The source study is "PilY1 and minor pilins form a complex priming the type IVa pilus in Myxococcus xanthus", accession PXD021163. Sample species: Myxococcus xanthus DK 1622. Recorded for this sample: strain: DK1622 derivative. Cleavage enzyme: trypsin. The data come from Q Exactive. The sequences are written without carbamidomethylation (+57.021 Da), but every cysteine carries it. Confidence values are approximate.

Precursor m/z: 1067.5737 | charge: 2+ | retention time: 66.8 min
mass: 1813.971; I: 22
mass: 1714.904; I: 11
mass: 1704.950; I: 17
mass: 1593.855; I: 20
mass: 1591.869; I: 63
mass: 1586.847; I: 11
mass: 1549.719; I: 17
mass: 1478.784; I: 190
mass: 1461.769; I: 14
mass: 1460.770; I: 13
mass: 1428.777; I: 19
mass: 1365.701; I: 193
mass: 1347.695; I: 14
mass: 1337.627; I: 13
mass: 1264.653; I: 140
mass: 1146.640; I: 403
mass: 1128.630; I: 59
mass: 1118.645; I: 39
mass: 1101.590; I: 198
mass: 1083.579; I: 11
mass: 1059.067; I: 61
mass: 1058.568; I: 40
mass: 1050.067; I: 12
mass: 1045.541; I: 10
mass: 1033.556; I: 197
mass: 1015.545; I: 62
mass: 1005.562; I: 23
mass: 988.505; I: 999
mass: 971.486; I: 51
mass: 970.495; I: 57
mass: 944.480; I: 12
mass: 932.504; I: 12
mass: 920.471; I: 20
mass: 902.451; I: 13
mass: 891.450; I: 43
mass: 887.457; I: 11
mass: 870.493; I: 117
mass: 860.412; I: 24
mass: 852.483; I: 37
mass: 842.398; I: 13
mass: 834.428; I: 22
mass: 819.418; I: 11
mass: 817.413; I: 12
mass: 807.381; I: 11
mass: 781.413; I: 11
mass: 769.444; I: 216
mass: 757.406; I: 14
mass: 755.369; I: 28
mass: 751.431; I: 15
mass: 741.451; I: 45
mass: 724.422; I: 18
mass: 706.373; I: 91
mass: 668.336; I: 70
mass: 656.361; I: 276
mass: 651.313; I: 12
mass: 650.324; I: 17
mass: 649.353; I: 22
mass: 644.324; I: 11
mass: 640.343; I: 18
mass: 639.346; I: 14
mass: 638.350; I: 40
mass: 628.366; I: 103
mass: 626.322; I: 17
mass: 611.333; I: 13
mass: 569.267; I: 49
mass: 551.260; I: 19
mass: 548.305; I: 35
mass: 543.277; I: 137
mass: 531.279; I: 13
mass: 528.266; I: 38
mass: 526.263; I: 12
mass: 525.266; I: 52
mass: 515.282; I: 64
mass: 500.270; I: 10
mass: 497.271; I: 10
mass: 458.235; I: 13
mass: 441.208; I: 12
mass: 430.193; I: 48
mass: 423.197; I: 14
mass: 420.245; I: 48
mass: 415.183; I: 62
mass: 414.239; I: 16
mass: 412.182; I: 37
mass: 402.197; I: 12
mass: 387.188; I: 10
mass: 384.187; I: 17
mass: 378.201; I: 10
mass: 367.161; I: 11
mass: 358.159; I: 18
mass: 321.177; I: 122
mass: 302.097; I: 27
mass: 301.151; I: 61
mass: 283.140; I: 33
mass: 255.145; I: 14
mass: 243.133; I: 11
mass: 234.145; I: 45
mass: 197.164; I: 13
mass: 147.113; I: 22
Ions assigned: 147.113 y1; 234.145 y2; 321.177 y3; 420.245 y4; 548.305 y5; 649.353 y6; 706.373 y7; 834.428 y8; 891.450 y9; 988.505 y10; 1101.590 y11; 1264.653 y12; 1365.701 y13; 1478.784 y14; 1591.869 y15; 1704.950 y16; 301.151 b3; 430.193 b4; 543.277 b5; 656.361 b6; 769.444 b7; 870.493 b8; 1033.556 b9; 1146.640 b10; 1428.777 b13; 1586.847 b15; 1714.904 b16; 1813.971 b17; 531.279 y5-NH3; 970.495 y10-H2O; 971.486 y10-NH3; 1083.579 y11-H2O; 1347.695 y13-H2O; 1460.770 y14-H2O; 1461.769 y14-NH3; 283.140 b3-H2O; 412.182 b4-H2O; 525.266 b5-H2O; 638.350 b6-H2O; 751.431 b7-H2O; 852.483 b8-H2O; 1015.545 b9-H2O; 1128.630 b10-H2O; 402.197 a4; 515.282 a5; 628.366 a6; 741.451 a7; 1005.562 a9; 1118.645 a10; 1058.568 prec-H2O²⁺; 1059.067 prec-NH3²⁺; 243.133 internal EL; 302.097 internal GDE; 358.159 internal DEL; 378.201 internal LTY; 415.183 internal GDEL; 441.208 internal PGQGT; 569.267 internal PGQGTQ
Suggested sequence: KGDELILTYIPGQGTQVSSK - 99%
Mods: none; Error: +0.5 ppm; Explained intensity: 88%; Bond coverage: 17 of 19; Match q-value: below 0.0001; Source protein: Chalcone isomerase domain-containing protein (MXAN_4947, Q1D2M0); Residues: 128-147; Organism: Myxococcus xanthus; Order taken from the database: K1-D3
Likely also present: VFVLQPDPESPSVDPAEPGR/2 at m/z 1068.53, with 458.235 y4; 626.322 y6; 1337.627 y13; 1549.719 y15